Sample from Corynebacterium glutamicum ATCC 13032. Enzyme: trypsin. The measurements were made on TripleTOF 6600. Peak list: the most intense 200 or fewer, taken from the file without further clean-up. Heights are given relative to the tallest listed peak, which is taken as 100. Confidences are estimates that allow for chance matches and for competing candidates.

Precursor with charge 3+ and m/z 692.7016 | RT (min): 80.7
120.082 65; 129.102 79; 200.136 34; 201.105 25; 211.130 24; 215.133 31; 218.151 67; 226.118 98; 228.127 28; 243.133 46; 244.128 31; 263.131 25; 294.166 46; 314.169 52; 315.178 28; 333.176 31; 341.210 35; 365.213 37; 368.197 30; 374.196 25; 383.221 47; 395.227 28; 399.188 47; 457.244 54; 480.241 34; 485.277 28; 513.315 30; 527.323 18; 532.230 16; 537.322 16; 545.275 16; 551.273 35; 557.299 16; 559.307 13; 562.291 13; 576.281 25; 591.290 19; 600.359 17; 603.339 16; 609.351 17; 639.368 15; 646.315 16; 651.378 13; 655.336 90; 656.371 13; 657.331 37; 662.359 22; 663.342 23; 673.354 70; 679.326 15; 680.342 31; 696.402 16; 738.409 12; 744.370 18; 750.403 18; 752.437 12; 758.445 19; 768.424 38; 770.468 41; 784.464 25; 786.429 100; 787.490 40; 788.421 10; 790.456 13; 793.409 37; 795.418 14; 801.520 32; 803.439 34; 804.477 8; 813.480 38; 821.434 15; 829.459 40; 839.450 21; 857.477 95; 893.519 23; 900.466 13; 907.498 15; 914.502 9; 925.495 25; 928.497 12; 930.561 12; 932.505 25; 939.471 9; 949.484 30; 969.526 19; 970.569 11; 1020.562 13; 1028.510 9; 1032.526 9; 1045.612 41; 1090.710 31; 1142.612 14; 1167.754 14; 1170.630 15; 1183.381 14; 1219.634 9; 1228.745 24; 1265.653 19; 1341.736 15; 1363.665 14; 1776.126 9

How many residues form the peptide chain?
Its length is 20 residues.

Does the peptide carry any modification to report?
Negative.

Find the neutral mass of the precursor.
The value is 2075.083 Da, the product of (m/z − 1.00728) and 3.

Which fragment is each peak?
218.151  y2+
333.176  y3+
480.241  y4+
551.273  y5+
793.409  y7+
1219.634  y11+
673.354  b7+
786.429  b8+
857.477  b9+
928.497  b10+
1170.630  b12+
457.244  b5-H2O+
655.336  b7-H2O+
768.424  b8-H2O+
839.450  b9-H2O+
758.445  a8+
1142.612  a12+
314.169  internal LEA
120.082  F immonium

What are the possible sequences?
{"KGSTTPTLAAQNILEAFDKA": "confident"}

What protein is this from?
Periplasmic protein kinase ArgK and related GTPases of G3E family (Cgl1528, Q8NQB0), residues 344 to 363.

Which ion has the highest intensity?
The peak at m/z 786.429 is assigned to b8+, which represents the first 8 residues (KGSTTPTL), charge 1+.

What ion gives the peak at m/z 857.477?
Ion: b9+. m/z: 857.477. Corresponds to the first 9 residues (KGSTTPTLA), charge 1+.